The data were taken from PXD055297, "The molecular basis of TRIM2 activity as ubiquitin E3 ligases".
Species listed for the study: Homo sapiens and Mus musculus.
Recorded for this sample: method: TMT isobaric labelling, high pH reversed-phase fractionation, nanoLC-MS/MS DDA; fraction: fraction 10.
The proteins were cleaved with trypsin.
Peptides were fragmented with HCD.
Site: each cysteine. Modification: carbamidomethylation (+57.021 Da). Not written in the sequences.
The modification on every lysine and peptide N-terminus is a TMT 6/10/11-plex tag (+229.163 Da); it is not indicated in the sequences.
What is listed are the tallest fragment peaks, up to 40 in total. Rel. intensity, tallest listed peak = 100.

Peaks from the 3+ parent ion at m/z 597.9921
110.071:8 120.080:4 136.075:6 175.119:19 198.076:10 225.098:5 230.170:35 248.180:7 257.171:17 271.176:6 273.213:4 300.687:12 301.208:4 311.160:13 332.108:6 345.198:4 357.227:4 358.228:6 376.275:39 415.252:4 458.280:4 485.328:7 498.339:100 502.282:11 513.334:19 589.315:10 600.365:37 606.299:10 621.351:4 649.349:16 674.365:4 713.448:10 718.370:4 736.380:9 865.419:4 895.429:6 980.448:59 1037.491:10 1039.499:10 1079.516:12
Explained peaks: y1 +K = 376.275, y2 +H = 513.334, y2++ = 257.171, y3 +S = 600.365, y3++ = 300.687, y4 +I = 713.448, y4++ = 357.227, b1 +Q = 358.228, b2 +G = 415.252, b3 +S = 502.282, b4 +F = 649.349, b5 +S = 736.380, b6 +E = 865.419, b7 +D = 980.448, b8 +V = 1079.516, b5-H2O = 718.370, a4 = 621.351, int. SH = 225.098, int. SED = 332.108, imm(H) = 110.071, imm(F) = 120.080, intact tag = 230.170
Proposed peptides:
  QGSFSEDVISHK [0.99]
Modifications: only the fixed ones
Formula: C73[13C]8H128N18[15N]2O25
Calculated monoisotopic mass: 1790.9569 Da
Precursor mass error: -1.3 ppm
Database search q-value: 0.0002